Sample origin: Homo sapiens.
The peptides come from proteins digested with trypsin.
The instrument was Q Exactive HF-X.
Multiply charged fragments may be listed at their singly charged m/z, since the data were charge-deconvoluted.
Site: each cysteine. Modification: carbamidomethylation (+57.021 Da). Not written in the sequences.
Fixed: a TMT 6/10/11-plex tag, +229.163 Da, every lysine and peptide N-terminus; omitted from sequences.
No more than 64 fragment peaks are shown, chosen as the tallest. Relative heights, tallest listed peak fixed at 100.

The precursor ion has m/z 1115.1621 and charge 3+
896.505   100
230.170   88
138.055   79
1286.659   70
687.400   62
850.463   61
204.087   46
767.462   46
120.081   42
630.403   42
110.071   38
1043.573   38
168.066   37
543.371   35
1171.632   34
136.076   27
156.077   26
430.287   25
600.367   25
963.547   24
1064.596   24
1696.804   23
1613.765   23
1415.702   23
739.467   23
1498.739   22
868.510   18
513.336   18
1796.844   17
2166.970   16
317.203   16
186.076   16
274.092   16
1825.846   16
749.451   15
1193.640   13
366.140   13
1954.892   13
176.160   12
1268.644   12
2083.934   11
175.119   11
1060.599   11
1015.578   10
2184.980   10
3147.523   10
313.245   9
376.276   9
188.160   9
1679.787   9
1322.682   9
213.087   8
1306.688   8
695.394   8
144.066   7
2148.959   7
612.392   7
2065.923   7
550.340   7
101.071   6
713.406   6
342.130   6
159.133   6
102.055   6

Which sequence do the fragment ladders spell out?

The precursor at m/z 1115.1621 with charge 3+ has a neutral mass of 3342.464 Da.

y ions in order from the C-terminus, measured from water plus a proton (19.018):
y1 156.077: +137.059 = H
y2 513.336: +357.259 = K(+229.16)
y3 600.367: +87.031 = S
y4 687.400: +87.033 = S
y5 850.463: +163.063 = Y
y6 963.547: +113.084 = L/I
y7 1064.596: +101.049 = T
y8 1193.640: +129.044 = E
y9 1322.682: +129.042 = E
Subtracting the last y ion from MH+: 2020.79 = an unresolved gap

The b series is read from the N-terminus and starts from a proton (1.007):
b1 317.203: +316.196 = S with the terminal +229.16
b2 430.287: +113.084 = L/I
b3 543.371: +113.084 = L/I
b4 630.403: +87.032 = S
b5 767.462: +137.059 = H
b6 896.505: +129.043 = E
b7 1043.573: +147.068 = F
b8 1171.632: +128.059 = Q
b9 1286.659: +115.027 = D
b10 1415.702: +129.043 = E

Between the cleavages of b 1415.702 and y 1322.682, by the precursor mass: 606.10 = an unresolved gap

Partial sequence: SLLSHEFQDE<gap 606.10>EETLYSSKH. I and L are not distinguished.

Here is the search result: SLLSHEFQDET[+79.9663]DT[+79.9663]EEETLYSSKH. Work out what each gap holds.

Gap 606.10 -> T[+79.9663]DT[+79.9663]E (606.098)
Peptide mass: 3342.462 Da (calculated).

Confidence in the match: 0.99
Peak annotations: imm(Q) 101.07, imm(E) 102.06, imm(H) 110.07, imm(F) 120.08, imm(Y) 136.08, y(1) 156.08, whole tag 230.17, b(1) 317.20, b(2) 430.29, y(2) 513.34, b(3) 543.37, y(3) 600.37, b(4)-H2O 612.39, b(4) 630.40, y(4) 687.40, int YSSK 695.39, a(5) 739.47, b(5)-H2O 749.45, b(5) 767.46, y(5) 850.46, a(6) 868.51, b(6) 896.51, y(6) 963.55, a(7) 1015.58, b(7) 1043.57, y(7) 1064.60, b(8) 1171.63, y(8) 1193.64, b(9)-H2O 1268.64, b(9) 1286.66, y(9) 1322.68, b(10) 1415.70, b(11)-H3PO4 1498.74, b(12)-H3PO4 1613.77